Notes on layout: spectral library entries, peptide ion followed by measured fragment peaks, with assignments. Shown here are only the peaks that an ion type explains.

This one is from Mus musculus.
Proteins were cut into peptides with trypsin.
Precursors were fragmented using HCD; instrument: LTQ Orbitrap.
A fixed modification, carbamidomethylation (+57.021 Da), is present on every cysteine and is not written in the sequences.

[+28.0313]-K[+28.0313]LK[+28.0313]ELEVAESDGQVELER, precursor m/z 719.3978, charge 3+
<peaks>
157.170	26 [a1+]
158.092	20 [y1-NH3+]
175.119	100 [y1+]
292.212	17 [b4++]
413.276	99 [b6++]
417.247	14 [y3+]
462.809	24 [b7++]
498.331	28 [b8++]
546.290	33 [y4+]
645.362	29 [y5+]
813.402	13 [y7-NH3+]
825.553	45 [b6+]
830.440	77 [y7+]
924.607	22 [b7+]
945.466	30 [y8+]
995.646	17 [b8+]
1032.504	56 [y9+]
1161.544	33 [y10+]
1232.573	34 [y11+]
1331.633	14 [y12+]
</peaks>
Match confidence: 0.90

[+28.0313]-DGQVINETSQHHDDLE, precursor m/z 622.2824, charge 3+
<peaks>
110.071	5 [imm H]
116.071	100 [a1+]
130.049	6 [y1-H2O+]
148.061	29 [y1+]
186.088	46 [internal-GQ]
201.086	9 [b2+]
228.134	7 [internal-QV]
244.092	9 [internal-NE]
253.092	9 [internal-HD]
261.144	8 [y2+]
275.126	8 [internal-HH]
285.156	24 [internal-GQV]
301.148	11 [a3+]
311.135	24 [b3-H2O+]
329.145	74 [b3+]
368.120	13 [internal-HDD]
390.149	5 [internal-HHD]
400.219	11 [a4+]
410.205	6 [b4-H2O+]
428.215	52 [b4+]
505.175	15 [internal-HHDD]
541.297	9 [b5+]
628.253	19 [y5+]
655.330	6 [b6+]
719.316	5 [y12++]
747.314	5 [y6-H2O+]
765.319	15 [y6+]
980.402	11 [y8+]
1063.443	6 [y9-H2O+]
1064.415	22 [y9-NH3+]
1081.456	14 [y9+]
1306.529	5 [y11-H2O+]
1324.534	7 [y11+]
</peaks>
Match confidence: 0.90

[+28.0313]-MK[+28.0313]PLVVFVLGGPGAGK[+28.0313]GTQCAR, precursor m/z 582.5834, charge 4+
<peaks>
120.081	19 [imm F]
132.084	5 [a1+]
155.081	2 [internal-GP]
171.114	1 [internal-LG]
175.119	4 [y1+]
212.103	1 [internal-GGP]
219.150	5 [internal-VF-CO]
247.144	2 [internal-VF]
269.125	2 [internal-GGPG]
313.210	4 [b5++]
362.744	11 [b6++]
377.530	4 [y11+++]
406.189	1 [y3+]
424.726	2 [y7++]
436.279	8 [b7++]
453.236	5 [y8++]
488.754	4 [y9++]
498.350	2 [a4+]
517.265	8 [y10++]
526.344	8 [b4+]
534.246	1 [y4+]
556.346	1 [internal-PLVVF]
556.784	2 [y11-H2O++]
557.277	2 [y11-NH3++]
565.791	30 [y11++]
585.292	1 [y12-H2O++]
585.793	2 [y12-NH3++]
594.302	24 [y12++]
597.418	6 [a5+]
613.807	4 [y13-H2O++]
622.813	100 [y13++]
625.412	31 [b5+]
635.293	2 [y5+]
670.349	2 [y14-H2O++]
670.848	2 [y14-NH3++]
679.355	45 [y14++]
692.316	12 [y6+]
696.486	2 [a6+]
724.481	49 [b6+]
728.889	9 [y15++]
802.425	4 [y16++]
843.553	5 [a7+]
848.444	3 [y7+]
871.549	39 [b7+]
888.442	2 [y8-NH3+]
905.464	12 [y8+]
970.618	12 [b8+]
976.499	3 [y9+]
1016.501	1 [y10-NH3+]
1033.521	6 [y10+]
1130.586	1 [y11+]
1244.621	2 [y13+]
</peaks>
Match confidence: 0.90